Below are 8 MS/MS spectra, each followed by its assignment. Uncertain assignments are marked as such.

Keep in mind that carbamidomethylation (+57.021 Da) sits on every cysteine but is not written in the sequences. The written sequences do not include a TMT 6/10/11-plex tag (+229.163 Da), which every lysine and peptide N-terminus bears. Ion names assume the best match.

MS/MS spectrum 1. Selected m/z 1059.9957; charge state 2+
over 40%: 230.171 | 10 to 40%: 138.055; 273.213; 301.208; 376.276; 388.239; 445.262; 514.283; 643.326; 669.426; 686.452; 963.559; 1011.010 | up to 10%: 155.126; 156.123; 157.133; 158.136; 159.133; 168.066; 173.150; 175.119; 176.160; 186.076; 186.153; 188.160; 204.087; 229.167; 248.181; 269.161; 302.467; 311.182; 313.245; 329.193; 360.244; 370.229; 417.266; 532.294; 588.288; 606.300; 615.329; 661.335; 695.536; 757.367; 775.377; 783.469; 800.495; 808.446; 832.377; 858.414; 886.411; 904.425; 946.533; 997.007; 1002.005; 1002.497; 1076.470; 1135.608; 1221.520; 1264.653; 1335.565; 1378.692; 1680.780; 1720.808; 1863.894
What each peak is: 376.276 = y1 +K, 686.452 = y4 +PGR, 800.495 = y5 +N, 963.559 = y6 +Y, 1135.608 = y8 +GD, 1264.653 = y9 +E, 1378.692 = y10 +N, 301.208 = b1 +A, 388.239 = b2 +S, 445.262 = b3 +G, 669.426 = y4-NH3, 783.469 = y5-NH3, 946.533 = y6-NH3, 1720.808 = y14-H3PO4, 370.229 = b2-H2O, 514.283 = b4-H3PO4, 643.326 = b5-H3PO4, 757.367 = b6-H3PO4, 886.411 = b7-H3PO4, 1221.520 = b10-H3PO4, 1335.565 = b11-H3PO4, 273.213 = a1, 360.244 = a2, 417.266 = a3, 1011.010 = precursor-H3PO4²⁺, 311.182 = internal PGR, 230.171 = intact tag
Call: ASGS(ph)ENEGDYNPGRK
Match probability: 0.99

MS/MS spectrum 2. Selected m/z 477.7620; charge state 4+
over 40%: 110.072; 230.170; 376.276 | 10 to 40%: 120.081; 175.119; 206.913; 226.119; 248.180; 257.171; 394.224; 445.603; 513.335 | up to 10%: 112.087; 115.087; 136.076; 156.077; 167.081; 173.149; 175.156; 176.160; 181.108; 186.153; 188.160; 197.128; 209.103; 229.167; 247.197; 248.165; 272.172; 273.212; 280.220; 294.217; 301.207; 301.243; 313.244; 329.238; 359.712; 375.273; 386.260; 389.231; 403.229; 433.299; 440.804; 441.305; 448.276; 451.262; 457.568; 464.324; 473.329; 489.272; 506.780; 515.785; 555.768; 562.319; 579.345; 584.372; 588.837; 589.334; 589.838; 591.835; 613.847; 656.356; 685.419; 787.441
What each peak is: 376.276 = y1 +K, 513.335 = y2 +H, 257.171 = y2²⁺, 584.372 = y3 +A, 685.419 = y4 +T, 301.207 = b1 +A, 448.276 = b2 +F, 562.319 = b3 +N, 359.712 = b4²⁺ +R, 555.768 = b7²⁺ +S(ph)PQ, 787.441 = b5-H3PO4, 394.224 = b5-H3PO4²⁺, 506.780 = b7-H3PO4²⁺, 613.847 = b9-H3PO4²⁺, 273.212 = a1, 181.108 = internal AH-CO, 209.103 = internal AH, 226.119 = internal PQ, 110.072 = immonium H, 112.087 = immonium R-NH3, 120.081 = immonium F, 230.170 = intact tag
Call: AFNRS(ph)PQLTAHK
Match probability: 0.99

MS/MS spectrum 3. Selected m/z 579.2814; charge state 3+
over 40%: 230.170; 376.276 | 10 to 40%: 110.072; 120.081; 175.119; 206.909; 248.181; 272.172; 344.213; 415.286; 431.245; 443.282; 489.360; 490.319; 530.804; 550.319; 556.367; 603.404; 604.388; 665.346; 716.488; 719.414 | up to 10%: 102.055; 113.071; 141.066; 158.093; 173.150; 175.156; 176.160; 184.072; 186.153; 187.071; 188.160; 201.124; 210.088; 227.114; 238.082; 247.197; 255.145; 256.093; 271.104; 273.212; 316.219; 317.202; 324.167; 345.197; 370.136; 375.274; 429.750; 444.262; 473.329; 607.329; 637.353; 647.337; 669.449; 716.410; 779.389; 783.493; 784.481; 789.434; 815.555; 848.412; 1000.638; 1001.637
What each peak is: 376.276 = y1 +K, 489.360 = y2 +I, 604.388 = y3 +D, 719.414 = y4 +D, 317.202 = b1 +S, 431.245 = b2 +N, 665.346 = b4 +FS, 779.389 = b5 +N, 647.337 = b4-H2O, 848.412 = b6-H3PO4, 550.319 = a3, 637.353 = a4, 120.081 = immonium F, 230.170 = intact tag
Call: SNFSNS(ph)ADDIK
Match probability: 0.98

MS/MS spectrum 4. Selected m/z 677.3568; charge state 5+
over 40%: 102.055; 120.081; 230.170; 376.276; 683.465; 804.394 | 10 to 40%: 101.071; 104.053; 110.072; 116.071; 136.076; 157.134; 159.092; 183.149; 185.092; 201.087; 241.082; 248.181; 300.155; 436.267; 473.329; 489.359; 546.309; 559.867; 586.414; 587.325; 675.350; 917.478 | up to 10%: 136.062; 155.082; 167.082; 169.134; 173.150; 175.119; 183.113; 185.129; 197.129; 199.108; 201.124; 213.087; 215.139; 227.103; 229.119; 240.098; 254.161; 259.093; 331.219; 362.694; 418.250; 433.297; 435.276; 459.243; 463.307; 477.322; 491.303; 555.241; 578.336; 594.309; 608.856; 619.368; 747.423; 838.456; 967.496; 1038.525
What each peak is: no assignments
Call: unidentified

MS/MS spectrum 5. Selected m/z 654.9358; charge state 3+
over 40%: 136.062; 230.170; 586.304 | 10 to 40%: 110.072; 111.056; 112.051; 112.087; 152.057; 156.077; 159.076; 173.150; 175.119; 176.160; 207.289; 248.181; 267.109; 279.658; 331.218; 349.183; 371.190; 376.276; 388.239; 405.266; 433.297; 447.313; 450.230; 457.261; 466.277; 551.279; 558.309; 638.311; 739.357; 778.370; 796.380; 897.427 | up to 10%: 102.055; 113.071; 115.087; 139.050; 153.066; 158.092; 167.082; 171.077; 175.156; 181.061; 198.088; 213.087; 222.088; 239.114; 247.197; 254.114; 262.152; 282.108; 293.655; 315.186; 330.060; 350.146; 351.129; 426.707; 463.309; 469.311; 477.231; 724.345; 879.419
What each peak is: 175.119 = y1 +R, 262.152 = y2 +S, 349.183 = y3 +S, 450.230 = y4 +T, 551.279 = y5 +T, 638.311 = y6 +S, 739.357 = y7 +T, 796.380 = y8 +G, 897.427 = y9 +T, 331.218 = b1 +T, 388.239 = b2 +G, 158.092 = y1-NH3, 778.370 = y8-H2O, 879.419 = y9-H2O, 457.261 = b3-H3PO4, 586.304 = b4-H3PO4, 102.055 = immonium E, 112.087 = immonium R-NH3, 230.170 = intact tag
Call: TGS(ph)ESS(ph)QTGTSTTSSR
Match probability: 0.50
Lower-ranked matches: TGS(ph)ES(ph)SQTGTSTTSSR (0.40)

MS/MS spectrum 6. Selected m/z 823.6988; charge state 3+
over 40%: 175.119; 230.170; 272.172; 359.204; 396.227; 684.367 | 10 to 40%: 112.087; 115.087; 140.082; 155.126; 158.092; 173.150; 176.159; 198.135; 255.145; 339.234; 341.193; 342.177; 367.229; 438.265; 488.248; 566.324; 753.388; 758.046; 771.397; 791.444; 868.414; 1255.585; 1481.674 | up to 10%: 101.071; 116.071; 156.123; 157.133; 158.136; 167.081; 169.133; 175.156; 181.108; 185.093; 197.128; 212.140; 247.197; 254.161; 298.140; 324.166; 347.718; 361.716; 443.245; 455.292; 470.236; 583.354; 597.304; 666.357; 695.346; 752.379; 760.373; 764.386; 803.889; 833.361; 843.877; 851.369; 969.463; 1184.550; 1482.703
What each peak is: no assignments
Call: none found

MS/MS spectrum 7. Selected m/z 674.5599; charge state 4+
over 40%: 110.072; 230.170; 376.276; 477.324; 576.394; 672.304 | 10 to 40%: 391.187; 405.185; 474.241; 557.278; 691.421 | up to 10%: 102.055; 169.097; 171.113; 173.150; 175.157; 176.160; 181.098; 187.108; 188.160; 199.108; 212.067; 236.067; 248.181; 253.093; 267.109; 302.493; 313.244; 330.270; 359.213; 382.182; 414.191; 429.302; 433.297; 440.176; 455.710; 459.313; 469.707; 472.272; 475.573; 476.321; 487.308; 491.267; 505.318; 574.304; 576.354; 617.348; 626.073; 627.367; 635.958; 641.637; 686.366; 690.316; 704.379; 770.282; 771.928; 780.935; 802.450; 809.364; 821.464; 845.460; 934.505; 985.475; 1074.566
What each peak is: no assignments
Call: not identified

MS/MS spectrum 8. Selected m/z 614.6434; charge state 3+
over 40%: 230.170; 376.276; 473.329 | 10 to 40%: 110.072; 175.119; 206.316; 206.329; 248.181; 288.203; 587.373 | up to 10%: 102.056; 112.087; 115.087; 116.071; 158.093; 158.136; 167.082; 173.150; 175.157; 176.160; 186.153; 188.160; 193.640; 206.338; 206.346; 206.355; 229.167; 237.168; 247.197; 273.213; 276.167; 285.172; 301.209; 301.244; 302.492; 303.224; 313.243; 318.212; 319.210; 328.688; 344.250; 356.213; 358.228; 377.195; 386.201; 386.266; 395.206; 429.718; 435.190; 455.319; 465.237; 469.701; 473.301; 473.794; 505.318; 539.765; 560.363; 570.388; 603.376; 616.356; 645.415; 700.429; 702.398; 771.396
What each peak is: 376.276 = y1 +K, 473.329 = y2 +P, 237.168 = y2²⁺, 587.373 = y3 +N, 702.398 = y4 +D, 193.640 = b1²⁺ +R, 435.190 = b5²⁺, 455.319 = y2-H2O, 285.172 = b3-H3PO4²⁺, 328.688 = b4-H3PO4²⁺, 771.396 = b5-H3PO4, 386.201 = b5-H3PO4²⁺, 429.718 = b6-H3PO4²⁺, 469.701 = b6-H2O²⁺, 465.237 = b7-H3PO4²⁺, 112.087 = immonium R-NH3, 230.170 = intact tag
Call: RNS(ph)SDSAIDNPK
Match probability: 0.85
Lower-ranked matches: RNSS(ph)DSAIDNPK (0.15)

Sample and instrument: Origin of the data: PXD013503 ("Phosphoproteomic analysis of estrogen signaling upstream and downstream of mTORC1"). Organism of origin: Homo sapiens. The study examines how estrogen signaling in breast cancer cells acts upstream and downstream of mTORC1 by comparing phosphoproteomes of cells treated with estrogen alone or with estrogen plus the mTOR inhibitor rapamycin. The samples were TMT-labelled and pooled, and each run holds all conditions mixed. MS instrument: Q Exactive.